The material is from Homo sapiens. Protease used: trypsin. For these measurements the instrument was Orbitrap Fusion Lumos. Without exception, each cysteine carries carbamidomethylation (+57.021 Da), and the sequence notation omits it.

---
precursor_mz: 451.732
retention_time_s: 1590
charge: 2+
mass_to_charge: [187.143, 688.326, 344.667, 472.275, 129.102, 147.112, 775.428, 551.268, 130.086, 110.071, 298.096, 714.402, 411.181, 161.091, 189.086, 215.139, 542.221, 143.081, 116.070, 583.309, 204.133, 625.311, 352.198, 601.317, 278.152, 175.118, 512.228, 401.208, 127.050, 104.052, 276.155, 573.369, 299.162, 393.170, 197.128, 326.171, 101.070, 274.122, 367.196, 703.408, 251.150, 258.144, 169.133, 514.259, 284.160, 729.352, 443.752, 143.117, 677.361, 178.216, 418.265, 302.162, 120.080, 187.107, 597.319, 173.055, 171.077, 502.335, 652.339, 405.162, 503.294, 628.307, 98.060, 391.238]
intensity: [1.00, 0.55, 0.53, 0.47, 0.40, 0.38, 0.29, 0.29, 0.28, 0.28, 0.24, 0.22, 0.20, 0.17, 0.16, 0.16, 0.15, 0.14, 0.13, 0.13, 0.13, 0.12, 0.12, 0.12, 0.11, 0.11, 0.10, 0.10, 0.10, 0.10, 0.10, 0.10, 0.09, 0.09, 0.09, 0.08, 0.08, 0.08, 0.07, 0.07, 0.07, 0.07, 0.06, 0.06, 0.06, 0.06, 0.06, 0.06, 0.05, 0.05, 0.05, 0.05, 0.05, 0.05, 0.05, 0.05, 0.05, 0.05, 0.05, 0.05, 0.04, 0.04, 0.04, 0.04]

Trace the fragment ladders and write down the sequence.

From precursor m/z 451.732 and charge 2+, the neutral mass comes to 901.449 Da.

y series, read from the C-terminus, starting from water plus a proton (19.018):
y1 147.112: +128.094 = K
y2 278.152: +131.040 = M
y3 391.238: +113.086 = L/I
y4 551.268: +160.030 = C(+57.02)
y5 688.326: +137.058 = H
What remains between the final y ion and the whole peptide (MH+)? 214.13 = possibly L/I + T (order not shown)

With a proton (1.007) as the starting point, the b ladder from the N-terminus reads:
b2 215.139: +214.132 = possibly L/I + T (order not shown)
b3 352.198: +137.059 = H
b4 512.228: +160.030 = C(+57.02)
b5 625.311: +113.083 = L/I
The gap from the last b ion to the whole peptide (MH+, less water) is 259.14, which corresponds to possibly K + M (order not shown)

Sequence with mass gaps: <gap 214.132>HCLMK. I and L are not distinguished.

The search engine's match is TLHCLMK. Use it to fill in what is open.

214.132: TL, 214.132 by calculation
The whole peptide comes to 901.451 Da, against 901.449 measured.

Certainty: very high, 99%
Ions assigned:
| m/z | ion |
|---|---|
| 104.052 | Imm-M |
| 110.071 | Imm-H |
| 129.102 | y1-H2O+ |
| 130.086 | y1-NH3+ |
| 147.112 | y1+ |
| 187.143 | a2+ |
| 197.128 | b2-H2O+ |
| 215.139 | b2+ |
| 251.150 | int(LH) |
| 274.122 | int(CL) |
| 278.152 | y2+ |
| 298.096 | int(HC) |
| 344.667 | y5++ |
| 352.198 | b3+ |
| 391.238 | y3+ |
| 401.208 | y6++ |
| 405.162 | int(CLM) |
| 411.181 | int(LHC) |
| 512.228 | b4+ |
| 542.221 | int(HCLM) |
| 551.268 | y4+ |
| 597.319 | a5+ |
| 625.311 | b5+ |
| 688.326 | y5+ |